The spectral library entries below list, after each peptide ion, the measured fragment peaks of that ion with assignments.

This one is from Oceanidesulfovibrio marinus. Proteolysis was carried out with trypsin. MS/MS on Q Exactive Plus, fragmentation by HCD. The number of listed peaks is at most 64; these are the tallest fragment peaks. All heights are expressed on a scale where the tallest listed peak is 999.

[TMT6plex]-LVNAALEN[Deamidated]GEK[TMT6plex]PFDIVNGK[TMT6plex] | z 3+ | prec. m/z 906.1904
100.68 (89)
100.69 (72)
100.72 (105)
100.73 (94)
100.76 (69)
100.76 (62)
120.08 (133) (imm F)
198.08 (89)
213.09 (55)
230.17 (528) (whole tag)
245.09 (139)
315.26 (82) (a(1))
343.25 (249) (b(1))
344.16 (140)
359.21 (48)
361.14 (53)
376.28 (217) (y(1))
385.26 (45)
433.30 (149) (y(2))
442.32 (165) (b(2))
477.32 (81)
517.27 (47)
547.34 (120) (y(3))
548.36 (70)
556.37 (84) (b(3))
576.77 (58)
594.31 (47)
601.35 (48)
614.26 (55)
627.40 (85) (b(4))
646.41 (70) (y(4))
698.44 (103) (b(5))
708.38 (213)
733.44 (50)
738.45 (146) (y(9)^2)
759.49 (273) (y(5))
764.41 (106)
799.96 (223) (b(11)^2)
811.52 (73) (b(6))
830.98 (57)
831.48 (999) (y(11)^2)
874.88 (59)
883.89 (153)
889.00 (156) (y(12)^2)
890.49 (71)
896.89 (93)
900.18 (101) (prec-H2O^3)
900.52 (223) (prec-NH3^3)
916.49 (90)
920.46 (181)
940.56 (133) (b(7))
979.54 (274) (b(14)^2)
1010.06 (48) (y(14)^2)
1033.54 (58)
1045.57 (67)
1055.59 (454) (b(8))
1104.58 (84)
1118.64 (156) (y(8))
1138.12 (58) (y(17)^2)
1138.62 (91) (y(17)^2 M+1)
1187.64 (92) (y(18)^2)
1254.69 (84)
1279.72 (69)
1280.21 (144)
Match probability: 99%

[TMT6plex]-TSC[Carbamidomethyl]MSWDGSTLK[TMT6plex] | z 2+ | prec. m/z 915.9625
101.77 (224)
101.78 (136)
101.83 (211)
101.83 (132)
101.88 (111)
101.89 (62)
173.15 (78)
175.16 (47)
176.16 (115)
188.16 (45)
228.98 (69)
229.00 (57)
229.11 (66)
229.12 (49)
229.23 (34)
230.17 (761) (whole tag)
248.18 (95)
287.19 (41)
301.67 (34)
303.22 (99) (a(1))
331.22 (314) (b(1))
376.28 (733) (y(1))
390.25 (29) (a(2))
418.25 (157) (b(2))
489.36 (187) (y(2))
550.28 (59) (a(3))
578.28 (190) (b(3))
590.41 (152) (y(3))
677.44 (60) (y(4))
681.33 (89) (a(4))
709.32 (175) (b(4))
734.46 (999) (y(5))
768.35 (33) (a(5))
796.35 (181) (b(5))
849.49 (196) (y(6))
870.45 (32)
870.96 (46)
893.95 (159)
894.78 (55)
895.11 (156)
895.44 (86)
897.95 (31)
900.95 (52)
906.96 (399) (prec-H2O^2)
954.44 (51) (a(6))
982.43 (77) (b(6))
1035.57 (126) (y(7))
1097.46 (689) (b(7))
1122.60 (170) (y(8))
1155.48 (29)
1241.51 (42) (b(9))
1253.64 (82) (y(9))
1325.56 (31)
1342.56 (59) (b(10))
1343.57 (63) (b(10) M+1)
1413.67 (46) (y(10))
1437.64 (36) (b(11)-H2O)
1455.64 (73) (b(11))
1500.71 (107) (y(11))
1601.75 (67)
1656.77 (31)
1658.78 (39)
1672.79 (196)
1673.79 (288)
Match probability: 99%

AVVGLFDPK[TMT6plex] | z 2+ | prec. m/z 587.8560
101.07 (11)
102.06 (15)
110.07 (18)
120.08 (62) (imm F)
136.08 (38)
143.12 (134) (a(2))
157.10 (13) (internal VG)
163.11 (13)
171.11 (208) (b(2))
175.12 (15)
187.07 (18)
211.18 (12)
225.16 (39)
228.13 (24)
230.17 (86) (whole tag)
233.16 (15)
237.17 (40)
239.17 (26)
242.15 (24)
248.18 (14)
263.10 (23) (internal FD)
270.18 (80) (b(3))
284.16 (31)
299.21 (24) (a(4))
313.22 (21)
318.18 (16) (internal GLF)
327.20 (91) (b(4))
338.24 (12)
341.22 (73)
343.25 (11)
376.19 (14) (internal LFD)
376.27 (147) (y(1))
389.22 (14)
389.25 (12)
395.26 (16)
412.29 (32) (a(5))
432.74 (27)
433.21 (15) (internal GLFD)
433.30 (34)
440.29 (17) (b(5))
447.31 (11)
472.32 (43)
473.33 (999) (y(2))
473.36 (11)
475.25 (24)
488.29 (11)
532.28 (15)
556.94 (36)
557.28 (14)
560.34 (16)
562.34 (13)
570.34 (18) (y(3)-H2O)
584.36 (12)
644.41 (12)
701.44 (18)
735.42 (85) (y(4))
848.51 (12) (y(5))
905.53 (50) (y(6))
1004.59 (11) (y(7))
1050.56 (24)
Match probability: 99%